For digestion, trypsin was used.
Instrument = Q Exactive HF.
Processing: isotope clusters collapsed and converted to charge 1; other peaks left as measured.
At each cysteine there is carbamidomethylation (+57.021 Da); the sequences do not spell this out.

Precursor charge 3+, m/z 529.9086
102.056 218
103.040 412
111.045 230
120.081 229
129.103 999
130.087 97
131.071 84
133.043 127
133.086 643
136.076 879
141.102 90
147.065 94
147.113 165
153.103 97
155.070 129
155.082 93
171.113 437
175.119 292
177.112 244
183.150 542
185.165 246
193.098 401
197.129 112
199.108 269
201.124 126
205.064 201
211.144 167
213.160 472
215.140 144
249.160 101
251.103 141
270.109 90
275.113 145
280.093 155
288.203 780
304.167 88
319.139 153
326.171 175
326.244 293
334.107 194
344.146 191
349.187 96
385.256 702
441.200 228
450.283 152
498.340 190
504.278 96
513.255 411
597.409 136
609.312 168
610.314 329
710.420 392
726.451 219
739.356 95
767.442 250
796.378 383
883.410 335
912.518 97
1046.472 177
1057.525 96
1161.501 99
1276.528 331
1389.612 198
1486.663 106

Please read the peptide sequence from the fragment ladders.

The neutral mass of the precursor (m/z 529.9086, 3+) is 1586.704 Da.

y series, read from the C-terminus, beginning at water plus a proton (19.018):
y1 147.113: +128.095 = K
y3 450.283: +303.170 = a gap that fits F + R (order open)
y4 610.314: +160.031 = C(+57.02)
y5 739.356: +129.042 = E
y6 796.378: +57.022 = G
y7 883.410: +87.032 = S
y8 1046.472: +163.062 = Y
y9 1161.501: +115.029 = D
y10 1276.528: +115.027 = D
y11 1389.612: +113.084 = L/I
y12 1486.663: +97.051 = P
Intact peptide (MH+) less the final y ion: 101.05 = T

These steps get as far as TPLDDYSGEC<303.170>K, leaving the gaps open. Each L may be isoleucine.

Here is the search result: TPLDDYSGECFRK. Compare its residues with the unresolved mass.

FR accounts for the 303.170 gap (calc. 303.170).
Whole peptide: calculated 1586.704 Da, measured 1586.704.

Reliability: 0.99
Assignments: imm E 102.056, imm F 120.081, y1-H2O 129.103, y1-NH3 130.087, imm C(cam) 133.043, imm Y 136.076, y1 147.113, a2 171.113, b2 199.108, internal PLD 326.171, internal LDD 344.146, internal PLDD 441.200, y3 450.283, y4 610.314, y5 739.356, y6 796.378, y7 883.410, y8 1046.472, y9 1161.501, y10 1276.528, y11 1389.612, y12 1486.663